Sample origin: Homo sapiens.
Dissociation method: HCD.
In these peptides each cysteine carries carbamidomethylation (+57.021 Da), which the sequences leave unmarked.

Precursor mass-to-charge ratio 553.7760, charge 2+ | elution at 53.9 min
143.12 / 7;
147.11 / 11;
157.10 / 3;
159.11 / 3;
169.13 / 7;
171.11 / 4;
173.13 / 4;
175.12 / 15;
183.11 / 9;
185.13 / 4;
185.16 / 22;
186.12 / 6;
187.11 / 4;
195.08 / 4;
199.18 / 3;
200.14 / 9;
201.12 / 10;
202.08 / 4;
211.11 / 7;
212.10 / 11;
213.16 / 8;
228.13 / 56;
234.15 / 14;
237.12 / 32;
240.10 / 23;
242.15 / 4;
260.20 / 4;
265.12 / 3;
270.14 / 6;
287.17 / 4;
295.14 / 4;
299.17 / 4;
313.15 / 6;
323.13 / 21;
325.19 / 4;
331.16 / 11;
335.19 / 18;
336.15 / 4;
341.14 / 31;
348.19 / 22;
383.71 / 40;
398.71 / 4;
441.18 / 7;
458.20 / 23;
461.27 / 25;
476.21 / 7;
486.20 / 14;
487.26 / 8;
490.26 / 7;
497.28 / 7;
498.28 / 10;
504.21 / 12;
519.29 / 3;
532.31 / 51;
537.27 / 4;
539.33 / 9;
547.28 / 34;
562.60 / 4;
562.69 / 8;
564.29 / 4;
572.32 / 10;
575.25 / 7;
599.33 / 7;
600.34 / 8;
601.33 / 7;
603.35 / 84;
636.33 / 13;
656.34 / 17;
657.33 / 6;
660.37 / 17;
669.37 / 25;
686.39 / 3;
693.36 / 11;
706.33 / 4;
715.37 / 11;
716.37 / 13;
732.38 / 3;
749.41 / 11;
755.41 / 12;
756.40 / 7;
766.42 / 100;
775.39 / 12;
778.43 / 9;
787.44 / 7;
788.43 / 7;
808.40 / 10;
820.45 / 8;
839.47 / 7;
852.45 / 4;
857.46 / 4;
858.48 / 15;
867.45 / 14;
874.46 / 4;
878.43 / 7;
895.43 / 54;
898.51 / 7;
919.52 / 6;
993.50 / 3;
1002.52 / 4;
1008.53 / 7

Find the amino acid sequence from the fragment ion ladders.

With m/z 553.7760 and charge 2+, the precursor has a neutral mass of 1105.537 Da.

Stepping through the y ions from the C-terminus, beginning from water plus a proton (19.018):
y1 147.11: +128.09 = K
y2 234.15: +87.04 = S
y3 348.19: +114.04 = N
y4 461.27: +113.08 = L/I
y5 532.31: +71.04 = A
y6 603.35: +71.04 = A
y7 766.42: +163.07 = Y
y8 867.45: +101.03 = T
Subtract the last y ion from the whole peptide (MH+): 239.09 = a gap (residues unknown)

b ladder from the N-terminus, baseline proton = 1.007:
b? 240.10: +239.09 = a gap (residues unknown)
b? 341.14: +101.04 = T
b? 504.21: +163.07 = Y
b? 575.25: +71.04 = A

Together the steps give [239.09 Da]TYAALNSK, with each open stretch written as its mass. L = Leu or Ile.

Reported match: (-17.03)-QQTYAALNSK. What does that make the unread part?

239.09 Da is (-17.03)-QQ, whose residues add up to 239.091.
The whole peptide comes to 1105.540 Da, against 1105.537 measured.

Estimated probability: 0.99
Marked peaks: 147.11 y1; 212.10 a2; 234.15 y2; 240.10 b2; 299.17 int. ALN; 313.15 a3; 323.13 b3-H2O; 331.16 y3-NH3; 336.15 int. TYA; 341.14 b3; 348.19 y3; 383.71 y7++; 461.27 y4; 476.21 a4; 486.20 b4-H2O; 504.21 b4; 532.31 y5; 575.25 b5; 603.35 y6; 766.42 y7; 867.45 y8